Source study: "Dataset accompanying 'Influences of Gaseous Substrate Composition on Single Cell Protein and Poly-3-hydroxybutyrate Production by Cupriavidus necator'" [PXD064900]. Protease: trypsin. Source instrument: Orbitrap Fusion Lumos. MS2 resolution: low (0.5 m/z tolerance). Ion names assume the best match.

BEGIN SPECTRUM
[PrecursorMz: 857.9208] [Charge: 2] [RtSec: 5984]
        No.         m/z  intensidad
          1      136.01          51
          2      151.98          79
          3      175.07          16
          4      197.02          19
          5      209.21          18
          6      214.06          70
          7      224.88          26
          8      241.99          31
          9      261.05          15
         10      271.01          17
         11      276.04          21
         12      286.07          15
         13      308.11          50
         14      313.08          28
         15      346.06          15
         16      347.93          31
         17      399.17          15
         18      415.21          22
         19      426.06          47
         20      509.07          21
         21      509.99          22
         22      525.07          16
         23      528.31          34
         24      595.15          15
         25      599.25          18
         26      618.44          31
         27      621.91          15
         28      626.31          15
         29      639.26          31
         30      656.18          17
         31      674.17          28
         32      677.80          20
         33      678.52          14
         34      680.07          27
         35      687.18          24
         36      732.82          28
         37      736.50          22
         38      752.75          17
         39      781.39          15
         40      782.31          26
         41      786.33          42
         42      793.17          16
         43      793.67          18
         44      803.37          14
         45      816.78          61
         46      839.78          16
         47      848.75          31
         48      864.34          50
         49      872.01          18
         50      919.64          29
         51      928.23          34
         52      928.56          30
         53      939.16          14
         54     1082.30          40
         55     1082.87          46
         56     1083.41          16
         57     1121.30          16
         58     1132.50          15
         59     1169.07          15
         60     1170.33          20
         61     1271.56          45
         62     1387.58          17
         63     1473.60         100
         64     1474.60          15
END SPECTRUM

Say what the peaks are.
- y1 +R, 175.07
- y2 +T, 276.04
- y5 +M(ox)TY, 687.18
- y6 +V, 786.33
- y8 +AA, 928.23
- y10 +EL, 1170.33
- y11 +T, 1271.56
- y13 +SD, 1473.60
- b2 +QL, 241.99
- b6, 674.17
- b2-NH3, 224.88
- b4-H2O, 426.06
- b6-H2O, 656.18
- a2, 214.06
- precursor-H2O 2+, 848.75
- imm Y, 136.01
- y13 isotope, 1474.60

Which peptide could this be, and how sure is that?
1. QLSDTELAAVM(ox)TYTR	99%

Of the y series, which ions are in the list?
y1, y2, y5, y6, y8, y10, y11 and y13.